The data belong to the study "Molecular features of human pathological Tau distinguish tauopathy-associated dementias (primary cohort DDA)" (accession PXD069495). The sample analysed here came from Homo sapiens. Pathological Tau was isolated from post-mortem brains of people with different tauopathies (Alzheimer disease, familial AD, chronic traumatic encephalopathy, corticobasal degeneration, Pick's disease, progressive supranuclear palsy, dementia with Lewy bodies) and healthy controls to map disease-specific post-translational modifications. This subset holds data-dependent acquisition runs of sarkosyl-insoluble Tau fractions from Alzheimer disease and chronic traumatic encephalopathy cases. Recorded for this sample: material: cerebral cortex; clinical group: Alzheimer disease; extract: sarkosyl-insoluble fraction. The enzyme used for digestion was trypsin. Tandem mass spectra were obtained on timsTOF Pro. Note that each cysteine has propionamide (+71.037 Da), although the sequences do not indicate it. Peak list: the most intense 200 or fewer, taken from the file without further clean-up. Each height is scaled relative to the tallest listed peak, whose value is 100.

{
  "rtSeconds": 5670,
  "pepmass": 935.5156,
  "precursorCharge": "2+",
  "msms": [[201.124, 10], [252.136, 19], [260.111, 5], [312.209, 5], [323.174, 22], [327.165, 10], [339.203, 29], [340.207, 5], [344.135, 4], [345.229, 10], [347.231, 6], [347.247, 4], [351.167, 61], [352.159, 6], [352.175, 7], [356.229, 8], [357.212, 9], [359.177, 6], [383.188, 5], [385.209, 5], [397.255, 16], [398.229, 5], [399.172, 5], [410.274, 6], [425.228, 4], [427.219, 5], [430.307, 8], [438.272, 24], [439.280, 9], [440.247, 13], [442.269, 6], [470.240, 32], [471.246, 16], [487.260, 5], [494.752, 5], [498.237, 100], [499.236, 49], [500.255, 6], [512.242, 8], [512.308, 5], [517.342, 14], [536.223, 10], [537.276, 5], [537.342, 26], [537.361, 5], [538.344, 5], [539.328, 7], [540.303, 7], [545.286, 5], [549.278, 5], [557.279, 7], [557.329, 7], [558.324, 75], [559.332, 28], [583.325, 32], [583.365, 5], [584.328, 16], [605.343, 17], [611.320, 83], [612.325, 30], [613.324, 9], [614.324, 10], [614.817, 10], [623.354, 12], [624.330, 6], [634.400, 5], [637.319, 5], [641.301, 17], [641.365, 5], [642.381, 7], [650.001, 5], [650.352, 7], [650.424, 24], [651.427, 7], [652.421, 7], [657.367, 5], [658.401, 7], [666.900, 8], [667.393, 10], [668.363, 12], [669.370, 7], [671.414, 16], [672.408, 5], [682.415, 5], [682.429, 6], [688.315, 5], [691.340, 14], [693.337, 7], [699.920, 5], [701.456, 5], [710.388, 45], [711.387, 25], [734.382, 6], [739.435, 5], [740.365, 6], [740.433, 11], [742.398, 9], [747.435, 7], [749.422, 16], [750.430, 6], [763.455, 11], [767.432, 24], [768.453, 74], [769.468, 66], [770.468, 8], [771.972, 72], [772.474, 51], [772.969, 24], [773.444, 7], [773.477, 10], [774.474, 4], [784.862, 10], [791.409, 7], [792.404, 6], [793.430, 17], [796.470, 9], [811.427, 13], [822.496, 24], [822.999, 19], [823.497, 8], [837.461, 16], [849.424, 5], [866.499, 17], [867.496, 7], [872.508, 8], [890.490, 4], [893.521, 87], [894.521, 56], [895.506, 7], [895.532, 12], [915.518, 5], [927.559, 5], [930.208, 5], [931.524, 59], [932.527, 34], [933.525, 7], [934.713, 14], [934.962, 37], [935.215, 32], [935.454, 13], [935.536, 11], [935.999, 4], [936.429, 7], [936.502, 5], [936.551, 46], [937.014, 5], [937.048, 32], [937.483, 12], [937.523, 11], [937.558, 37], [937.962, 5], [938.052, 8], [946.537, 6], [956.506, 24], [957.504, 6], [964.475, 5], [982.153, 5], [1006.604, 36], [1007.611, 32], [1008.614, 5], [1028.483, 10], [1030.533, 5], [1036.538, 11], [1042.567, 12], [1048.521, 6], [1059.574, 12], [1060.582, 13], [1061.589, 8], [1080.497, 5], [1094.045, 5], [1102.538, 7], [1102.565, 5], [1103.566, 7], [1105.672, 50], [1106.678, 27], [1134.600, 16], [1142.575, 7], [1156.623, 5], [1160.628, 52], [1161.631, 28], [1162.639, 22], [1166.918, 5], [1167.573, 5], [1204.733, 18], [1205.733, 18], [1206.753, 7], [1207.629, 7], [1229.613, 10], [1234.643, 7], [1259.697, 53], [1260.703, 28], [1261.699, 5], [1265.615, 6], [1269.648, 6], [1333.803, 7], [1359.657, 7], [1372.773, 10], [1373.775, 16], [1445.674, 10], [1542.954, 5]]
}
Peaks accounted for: y3 at 347.23 | y5 at 558.32 | y6 at 671.41 | y7 at 768.45 | y8 at 931.52 | y9 at 1059.57 | y10 at 1160.63 | y11 at 1259.70 | y12 at 1372.77 | b4 at 351.17 | b5 at 498.24 | b6 at 611.32 | b7 at 710.39 | b8 at 811.43 | b10 at 1102.54 | y5-H2O at 540.30 | y9-NH3 at 1042.57 | b8-H2O at 793.43 | a3 at 252.14 | a5 at 470.24 | a6 at 583.33 | int. IVTQ at 442.27 | a5 isotope at 471.25 | b5 isotope at 499.24 | y5 isotope at 559.33 | a6 isotope at 584.33 | b6 isotope at 612.33 | b6 2nd isotope at 613.32 | b7 isotope at 711.39 | y8 isotope at 932.53 | y8 2nd isotope at 933.53 | y9 isotope at 1060.58 | y9 2nd isotope at 1061.59 | y10 isotope at 1161.63 | y10 2nd isotope at 1162.64 | y11 isotope at 1260.70 | y11 2nd isotope at 1261.70 | y12 isotope at 1373.78
Sequences that fit:
  (pyro)-QPAAFIVTQYPLPNTVK [near certain]
Modified residues: cyclisation to pyroglutamate on the N-terminus
Formula: C89H136N20O24
Theoretical neutral mass: 1869.0036 Da
Mass error: +7.0 ppm
Source protein: Receptor-type tyrosine-protein phosphatase kappa (PTPRK, Q15262)
Residues: 1240-1256
Species: Homo sapiens
Precursor neutral mass: 1869.017 Da